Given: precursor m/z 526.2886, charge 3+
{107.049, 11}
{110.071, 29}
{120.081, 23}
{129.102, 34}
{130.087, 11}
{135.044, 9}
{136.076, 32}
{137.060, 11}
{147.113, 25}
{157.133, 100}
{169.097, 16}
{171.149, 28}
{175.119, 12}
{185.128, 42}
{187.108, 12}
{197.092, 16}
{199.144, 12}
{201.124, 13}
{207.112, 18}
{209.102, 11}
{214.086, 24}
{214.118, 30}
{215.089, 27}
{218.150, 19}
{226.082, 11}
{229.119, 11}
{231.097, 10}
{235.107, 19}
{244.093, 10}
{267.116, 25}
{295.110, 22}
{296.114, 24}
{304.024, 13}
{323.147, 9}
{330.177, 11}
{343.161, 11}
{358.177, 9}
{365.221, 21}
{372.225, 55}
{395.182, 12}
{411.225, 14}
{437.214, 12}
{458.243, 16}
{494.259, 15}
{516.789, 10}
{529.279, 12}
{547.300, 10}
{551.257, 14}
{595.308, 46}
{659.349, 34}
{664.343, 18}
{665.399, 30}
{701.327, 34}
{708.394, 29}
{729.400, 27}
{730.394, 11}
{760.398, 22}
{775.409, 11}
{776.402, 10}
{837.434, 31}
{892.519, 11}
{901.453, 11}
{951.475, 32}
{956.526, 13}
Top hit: ALDIAHNLPLM(+15.99)PGAK (99%)
Mods: oxidation on M11 | Elemental formula: C70H117N19O20S | Theoretical neutral mass: 1575.8443 Da | Precursor error: -0.2 ppm | Intensity explained: 33% | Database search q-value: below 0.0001 | From protein: Phosphoserine phosphatase (serB, A0AAI8MPJ0) | Protein positions: 68-82 | Measured neutral mass: 1575.844 Da | Order taken from the database: A1-L2, D3-A5, N7-L8, P9-M11, P12-G13
Annotation: 157.13 a2; 372.23 y4; 185.13 b2; 129.10 y1-18; 665.40 y7-64; 110.07 imm. H; 729.40 y7; 147.11 y1; 218.15 y2; 201.12 y2-17; 956.53 y9; 437.21 int. DIAH; 130.09 y1-17; 547.30 y10^2+; 358.18 int. PLM(+15.99); 323.15 int. AHN

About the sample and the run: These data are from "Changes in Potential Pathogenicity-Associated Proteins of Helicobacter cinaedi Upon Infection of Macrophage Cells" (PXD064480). The sample was prepared from Helicobacter cinaedi CCUG 18818 = ATCC BAA-847. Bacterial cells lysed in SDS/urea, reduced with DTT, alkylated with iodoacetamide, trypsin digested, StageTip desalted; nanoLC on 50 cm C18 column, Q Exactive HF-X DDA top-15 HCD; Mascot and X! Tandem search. Sample conditions: strain: ATCC BAA-847. The digestion used trypsin.